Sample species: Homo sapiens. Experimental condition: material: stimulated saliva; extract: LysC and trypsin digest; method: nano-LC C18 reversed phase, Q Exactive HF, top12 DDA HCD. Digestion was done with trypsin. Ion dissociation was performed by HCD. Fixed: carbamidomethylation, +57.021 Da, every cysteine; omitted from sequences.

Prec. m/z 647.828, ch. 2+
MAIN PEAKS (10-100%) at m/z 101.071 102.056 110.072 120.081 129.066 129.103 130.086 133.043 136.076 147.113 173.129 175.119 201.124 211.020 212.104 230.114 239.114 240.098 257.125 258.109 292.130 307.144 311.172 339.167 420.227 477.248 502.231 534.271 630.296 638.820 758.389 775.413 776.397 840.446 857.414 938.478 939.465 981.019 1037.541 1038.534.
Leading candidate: QQVYQ(+0.98)LGGICK, low, 45% or Q(+0.98)QVYQLGGICK, low, 40% or QQ(+0.98)VYQLGGICK, very low, 10%
Protein match: Plakophilin-1 (PKP1, Q13835)
Residues: 281-291
Precursor neutral mass: 1293.641 Da
Peaks accounted for (first sequence):
101.071  a1
129.103  y1-H2O
130.086  y1-NH3
133.043  imm(C(cam))
136.076  imm(Y)
147.113  y1
239.114  b2-H2O
240.098  b2-NH3
257.125  b2
307.144  y2
339.167  b3-NH3
420.227  y3
477.248  y4
502.231  b4-NH3
534.271  y5
630.296  b5-H2O
638.820  precursor-H2O^2+
776.397  y7
857.414  b8-H2O
939.465  y8
1038.534  y9